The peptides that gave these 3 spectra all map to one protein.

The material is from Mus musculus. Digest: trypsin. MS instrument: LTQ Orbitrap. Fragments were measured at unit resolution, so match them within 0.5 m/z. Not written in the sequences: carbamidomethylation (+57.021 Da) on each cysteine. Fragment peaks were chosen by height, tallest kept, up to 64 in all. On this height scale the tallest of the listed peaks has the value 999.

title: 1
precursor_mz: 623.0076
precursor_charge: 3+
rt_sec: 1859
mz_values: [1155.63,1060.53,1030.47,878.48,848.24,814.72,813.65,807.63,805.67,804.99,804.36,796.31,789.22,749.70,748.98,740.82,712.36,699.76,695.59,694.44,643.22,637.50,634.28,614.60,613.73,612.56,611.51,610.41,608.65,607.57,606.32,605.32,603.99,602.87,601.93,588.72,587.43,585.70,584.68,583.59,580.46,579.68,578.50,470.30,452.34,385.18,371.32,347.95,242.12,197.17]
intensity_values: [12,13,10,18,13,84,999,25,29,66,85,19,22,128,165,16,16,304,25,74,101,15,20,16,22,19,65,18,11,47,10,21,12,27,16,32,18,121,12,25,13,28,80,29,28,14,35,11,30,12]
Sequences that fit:
1) LKEVLEYNALGGKYNR 0.99
Ion assignments:
242.12: b2+
371.32: b3+
470.30: b4+
583.59: b5+
584.68: b5+ isotope
585.70: y15+++
643.22: y11++
699.76: y12++
748.98: y13++
804.36: y14-H2O++
807.63: y7+
813.65: y14++

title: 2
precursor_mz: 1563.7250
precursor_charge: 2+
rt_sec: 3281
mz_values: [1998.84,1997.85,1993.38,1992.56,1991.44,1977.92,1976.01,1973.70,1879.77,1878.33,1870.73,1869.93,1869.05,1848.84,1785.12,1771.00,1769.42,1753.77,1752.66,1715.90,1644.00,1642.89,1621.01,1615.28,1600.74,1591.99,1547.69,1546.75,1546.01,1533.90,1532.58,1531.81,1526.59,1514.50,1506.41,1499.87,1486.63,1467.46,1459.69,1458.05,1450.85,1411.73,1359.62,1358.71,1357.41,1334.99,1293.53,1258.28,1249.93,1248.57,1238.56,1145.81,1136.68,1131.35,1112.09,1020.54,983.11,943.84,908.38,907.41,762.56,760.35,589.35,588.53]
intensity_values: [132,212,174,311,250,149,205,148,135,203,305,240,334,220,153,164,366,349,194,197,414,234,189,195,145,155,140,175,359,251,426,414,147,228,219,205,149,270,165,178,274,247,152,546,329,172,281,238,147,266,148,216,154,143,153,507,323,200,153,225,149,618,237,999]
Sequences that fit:
1) ILM[+15.9949]EM[+15.9949]GEFFQVQDDYLDLFGDPSVTGK 0.99
Ion assignments:
588.53: y6+
589.35: y6+ isotope
760.35: y8+
907.41: y9+
908.38: y9+ isotope
983.11: b8+
1020.54: y10+
1248.57: y12+
1258.28: b10+
1357.41: b11+
1411.73: y13+
1450.85: y25++
1467.46: b12-H2O+
1526.59: y14+
1600.74: b13+
1715.90: b14+
1752.66: y16-NH3+
1769.42: y16+
1869.05: y17+
1869.93: y17+ isotope
1973.70: b16-H2O+

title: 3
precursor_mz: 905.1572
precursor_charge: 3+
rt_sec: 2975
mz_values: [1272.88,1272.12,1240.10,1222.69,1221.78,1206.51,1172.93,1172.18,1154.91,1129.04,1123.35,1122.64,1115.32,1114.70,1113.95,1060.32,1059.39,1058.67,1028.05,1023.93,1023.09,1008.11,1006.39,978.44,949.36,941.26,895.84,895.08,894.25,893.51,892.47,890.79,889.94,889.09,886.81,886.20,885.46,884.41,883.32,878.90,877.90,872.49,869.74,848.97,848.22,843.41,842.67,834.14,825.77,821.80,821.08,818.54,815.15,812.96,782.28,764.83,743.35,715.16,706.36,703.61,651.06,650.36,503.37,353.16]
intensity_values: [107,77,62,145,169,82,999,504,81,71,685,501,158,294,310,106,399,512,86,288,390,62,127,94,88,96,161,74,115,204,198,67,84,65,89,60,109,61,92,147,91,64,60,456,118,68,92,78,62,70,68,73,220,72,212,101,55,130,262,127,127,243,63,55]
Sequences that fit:
1) GLTVVQAFQELVEPKKQDAESLQR 0.99
Ion assignments:
353.16: b4-H2O+
503.37: y4+
650.36: y11++
703.61: y6+
715.16: y12++
764.83: y13++
815.15: y21+++
818.54: y7+
885.46: y15++
949.36: y16++
1006.39: b18++
1023.09: y17++
1058.67: y18++
1122.64: y19++
1172.18: y20++
1206.51: b22++
1221.78: y21++
1272.12: y22++

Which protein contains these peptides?
Farnesyl pyrophosphate synthase (Fdps, Q920E5).

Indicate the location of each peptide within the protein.
LKEVLEYNALGGKYNR (45-60), GLTVVQAFQELVEPKKQDAESLQR (61-84), ILMEMGEFFQVQDDYLDLFGDPSVTGK (231-257).

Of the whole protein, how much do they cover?
Coverage = 67/353 residues = 19%.